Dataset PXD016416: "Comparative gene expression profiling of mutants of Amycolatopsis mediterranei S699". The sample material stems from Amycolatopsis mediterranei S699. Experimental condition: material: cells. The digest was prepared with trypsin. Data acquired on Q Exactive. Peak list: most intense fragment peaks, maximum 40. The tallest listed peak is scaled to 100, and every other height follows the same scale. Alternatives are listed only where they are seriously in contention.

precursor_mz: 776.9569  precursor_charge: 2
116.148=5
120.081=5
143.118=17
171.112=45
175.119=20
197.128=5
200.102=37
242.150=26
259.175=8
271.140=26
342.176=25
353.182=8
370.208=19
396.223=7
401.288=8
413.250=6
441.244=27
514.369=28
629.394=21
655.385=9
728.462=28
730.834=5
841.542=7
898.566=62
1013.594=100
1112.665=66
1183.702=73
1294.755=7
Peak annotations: 143.118 a_2; 171.112 b_2; 175.119 y_1; 200.102 int AQ; 242.150 b_3; 271.140 int AAQ; 342.176 int AAQA; 353.182 b_4-NH3; 370.208 b_4; 401.288 y_3; 413.250 a_5; 441.244 b_5; 514.369 y_4; 629.394 y_5; 728.462 y_6; 841.542 y_7; 898.566 y_8; 1013.594 y_9; 1112.665 y_10; 1183.702 y_11
ID: VAAQAVDGLVDIIIR, 99%
Modifications: none; Chemical formula: C69H121N19O21; Mass error: +0.5 ppm; Share of listed intensity explained: 93%; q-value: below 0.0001; Protein: DNA-binding protein HU-beta (RAM_08640, A0A9R0NT60); Organism: Amycolatopsis mediterranei; Neutral mass: 1551.899 Da